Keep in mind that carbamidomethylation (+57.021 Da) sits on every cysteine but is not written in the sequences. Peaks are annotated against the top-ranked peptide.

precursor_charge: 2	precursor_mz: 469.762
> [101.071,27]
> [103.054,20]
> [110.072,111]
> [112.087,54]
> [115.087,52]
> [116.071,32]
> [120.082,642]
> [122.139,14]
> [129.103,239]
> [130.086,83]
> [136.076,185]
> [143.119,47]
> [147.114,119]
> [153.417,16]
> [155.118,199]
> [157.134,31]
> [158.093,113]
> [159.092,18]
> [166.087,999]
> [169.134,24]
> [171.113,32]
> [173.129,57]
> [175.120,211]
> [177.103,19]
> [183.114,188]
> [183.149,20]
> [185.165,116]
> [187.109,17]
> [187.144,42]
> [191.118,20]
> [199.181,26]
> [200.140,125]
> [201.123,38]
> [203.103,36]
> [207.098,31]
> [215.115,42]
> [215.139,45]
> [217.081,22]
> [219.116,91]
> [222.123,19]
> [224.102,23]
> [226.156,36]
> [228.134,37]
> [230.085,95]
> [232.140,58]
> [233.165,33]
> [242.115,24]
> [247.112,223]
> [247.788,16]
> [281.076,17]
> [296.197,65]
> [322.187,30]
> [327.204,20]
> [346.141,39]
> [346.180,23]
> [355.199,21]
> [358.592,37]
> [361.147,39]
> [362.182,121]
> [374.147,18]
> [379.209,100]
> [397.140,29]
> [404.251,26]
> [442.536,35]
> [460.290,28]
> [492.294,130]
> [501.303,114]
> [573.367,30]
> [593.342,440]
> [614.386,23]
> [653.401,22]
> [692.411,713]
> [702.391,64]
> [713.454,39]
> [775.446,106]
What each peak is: {"175.120": "y1", "232.140": "y2", "379.209": "y3", "492.294": "y4", "593.342": "y5", "692.411": "y6", "247.112": "b2", "346.180": "b3", "158.093": "y1-NH3", "215.115": "y2-NH3", "362.182": "y3-NH3", "775.446": "y7-CH4SO", "183.114": "b2-CH4SO", "219.116": "a2", "173.129": "int(VT-CO)", "187.144": "int(TI-CO)", "201.123": "int(VT)", "215.139": "int(TI)", "112.087": "immonium R-NH3", "120.082": "immonium F"}
First choice: VM[+15.9949]VTIFGR (prob. 0.99)
Modified residues: oxidation on M2
Calculated monoisotopic mass: 937.5055 Da
Share of listed intensity explained: 48%
Cleavages seen: 6 of 7
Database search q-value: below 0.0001
Measured neutral mass: 937.509 Da
Order taken from the database: V1-M2

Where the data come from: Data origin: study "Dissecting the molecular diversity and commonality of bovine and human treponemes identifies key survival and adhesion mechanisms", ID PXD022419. Experimental condition: material: cell pellet. The protease used was trypsin. What were the spectra measured on? Q Exactive.